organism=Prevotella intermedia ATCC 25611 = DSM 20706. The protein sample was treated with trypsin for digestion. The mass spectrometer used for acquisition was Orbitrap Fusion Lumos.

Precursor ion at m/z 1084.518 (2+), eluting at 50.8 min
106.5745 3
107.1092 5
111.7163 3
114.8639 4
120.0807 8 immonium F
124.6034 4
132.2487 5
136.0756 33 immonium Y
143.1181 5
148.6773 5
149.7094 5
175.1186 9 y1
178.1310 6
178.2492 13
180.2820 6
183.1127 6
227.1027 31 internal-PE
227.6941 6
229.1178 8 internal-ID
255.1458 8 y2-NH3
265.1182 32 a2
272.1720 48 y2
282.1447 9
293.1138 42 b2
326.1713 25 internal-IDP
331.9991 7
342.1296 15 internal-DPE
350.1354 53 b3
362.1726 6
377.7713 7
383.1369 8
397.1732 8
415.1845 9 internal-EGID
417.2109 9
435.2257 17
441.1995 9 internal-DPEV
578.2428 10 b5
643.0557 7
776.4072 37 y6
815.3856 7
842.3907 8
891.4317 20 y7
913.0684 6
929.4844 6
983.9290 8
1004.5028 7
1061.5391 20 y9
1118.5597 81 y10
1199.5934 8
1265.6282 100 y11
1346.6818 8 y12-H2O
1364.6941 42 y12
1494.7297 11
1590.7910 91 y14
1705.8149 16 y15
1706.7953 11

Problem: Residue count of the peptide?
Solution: 19 residues.

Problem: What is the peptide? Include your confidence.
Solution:
  YEGIDPEVFGGIDNNLYPR: very high

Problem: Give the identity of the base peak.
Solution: The signal at m/z 1265.6282 corresponds to y11, namely the last 11 residues (FGGIDNNLYPR), charge 1+.

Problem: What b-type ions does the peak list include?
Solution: b2, b3 and b5.